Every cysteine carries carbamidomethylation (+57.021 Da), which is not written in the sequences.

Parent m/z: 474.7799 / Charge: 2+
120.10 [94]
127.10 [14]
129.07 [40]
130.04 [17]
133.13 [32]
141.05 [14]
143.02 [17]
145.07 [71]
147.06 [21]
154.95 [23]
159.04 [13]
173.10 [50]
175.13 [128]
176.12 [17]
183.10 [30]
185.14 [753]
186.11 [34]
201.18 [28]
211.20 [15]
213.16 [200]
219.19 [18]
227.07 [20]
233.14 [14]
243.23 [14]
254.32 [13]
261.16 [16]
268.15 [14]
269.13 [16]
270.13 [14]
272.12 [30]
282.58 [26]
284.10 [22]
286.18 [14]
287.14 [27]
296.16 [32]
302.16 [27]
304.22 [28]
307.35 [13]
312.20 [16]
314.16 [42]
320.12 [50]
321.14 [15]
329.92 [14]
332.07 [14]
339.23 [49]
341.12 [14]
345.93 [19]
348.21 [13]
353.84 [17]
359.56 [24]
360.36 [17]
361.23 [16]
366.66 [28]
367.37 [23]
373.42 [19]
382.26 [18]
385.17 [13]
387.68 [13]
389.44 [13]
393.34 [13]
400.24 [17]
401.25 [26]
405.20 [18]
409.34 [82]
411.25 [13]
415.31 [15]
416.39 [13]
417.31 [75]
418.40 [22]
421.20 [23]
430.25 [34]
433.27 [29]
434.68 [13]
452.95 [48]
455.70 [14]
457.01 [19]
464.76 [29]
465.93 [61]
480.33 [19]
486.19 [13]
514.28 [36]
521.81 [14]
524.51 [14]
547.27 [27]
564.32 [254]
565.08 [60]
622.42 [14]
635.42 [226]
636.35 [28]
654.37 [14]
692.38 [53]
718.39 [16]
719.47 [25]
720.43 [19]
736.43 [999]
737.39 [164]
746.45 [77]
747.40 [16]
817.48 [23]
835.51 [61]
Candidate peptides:
- LVTAFLER	almost certain
PTMs: none; Monoisotopic mass: 947.5440 Da; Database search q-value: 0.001; Protein match: DNA topoisomerase 1 (topA, A0ABU5LTK6); Residues the ladder does not order: none
Labelled peaks: immonium F = 120.10, y1+ = 175.13, a2+ = 185.14, b2+ = 213.16, y2-NH3+ = 287.14, b3-H2O+ = 296.16, y2+ = 304.22, b3+ = 314.16, y7-H2O++ = 409.34, y3+ = 417.31, b5-H2O+ = 514.28, y4-NH3+ = 547.27, y4+ = 564.32, y5+ = 635.42, y5+ isotope = 636.35, y6-NH3+ = 719.47, y6+ = 736.43, y6+ isotope = 737.39, a7+ = 746.45, y7-H2O+ = 817.48, y7+ = 835.51

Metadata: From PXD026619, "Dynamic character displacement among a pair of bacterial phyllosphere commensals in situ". Species listed for the study: Rhizobium sp. Leaf68 and Sphingomonas sp. Leaf257. The protease used was trypsin. The instrument in this experiment was Orbitrap Fusion; ions were fragmented by HCD. MS2 resolution: low (0.5 m/z tolerance).